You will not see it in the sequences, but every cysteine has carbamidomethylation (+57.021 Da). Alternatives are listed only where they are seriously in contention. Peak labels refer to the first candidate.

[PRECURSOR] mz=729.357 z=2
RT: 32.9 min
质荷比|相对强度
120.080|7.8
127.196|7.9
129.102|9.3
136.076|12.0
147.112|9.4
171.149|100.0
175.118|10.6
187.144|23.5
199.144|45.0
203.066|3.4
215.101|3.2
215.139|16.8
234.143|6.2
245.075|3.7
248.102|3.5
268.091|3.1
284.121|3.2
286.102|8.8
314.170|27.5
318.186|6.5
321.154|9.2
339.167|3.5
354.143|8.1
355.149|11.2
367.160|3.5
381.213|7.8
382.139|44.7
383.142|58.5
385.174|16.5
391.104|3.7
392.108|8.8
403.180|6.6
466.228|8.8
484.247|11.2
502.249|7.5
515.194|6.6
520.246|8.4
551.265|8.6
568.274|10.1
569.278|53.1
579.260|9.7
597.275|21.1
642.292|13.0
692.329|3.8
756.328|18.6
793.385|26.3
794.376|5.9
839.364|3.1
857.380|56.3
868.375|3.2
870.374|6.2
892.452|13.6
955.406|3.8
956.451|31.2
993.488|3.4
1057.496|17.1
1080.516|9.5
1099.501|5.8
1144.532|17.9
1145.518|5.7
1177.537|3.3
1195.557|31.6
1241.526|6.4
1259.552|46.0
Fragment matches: 147.11 -> y1 +K, 234.14 -> y2 +S, 381.21 -> y3 +F, 642.29 -> y5 +NM[+15.9949], 756.33 -> y6 +N, 857.38 -> y7 +T, 956.45 -> y8 +V, 1057.50 -> y9 +T, 1144.53 -> y10 +S, 1259.55 -> y11 +D, 199.14 -> b2 +VV, 314.17 -> b3 +D, 502.25 -> b5 +ST, 129.10 -> y1-H2O, 692.33 -> y6-CH4SO, 793.39 -> y7-CH4SO, 839.36 -> y7-H2O, 892.45 -> y8-CH4SO, 520.25 -> y9-H2O²⁺, 1195.56 -> y11-CH4SO, 1241.53 -> y11-H2O, 484.25 -> b5-H2O, 171.15 -> a2, 203.07 -> int DS, 215.10 -> int VD, 403.18 -> int VDST, 120.08 -> immonium F
Proposed sequence: VVDSTVTNNM[+15.9949]FSK [probable, 90%]
Calculated mass: 1456.6868 Da; Intensity explained: 55%; Bonds covered: 10 of 12; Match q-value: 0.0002; Precursor neutral mass: 1456.699 Da

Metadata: Proteins were cut into peptides with trypsin. The data were collected using HCD fragmentation.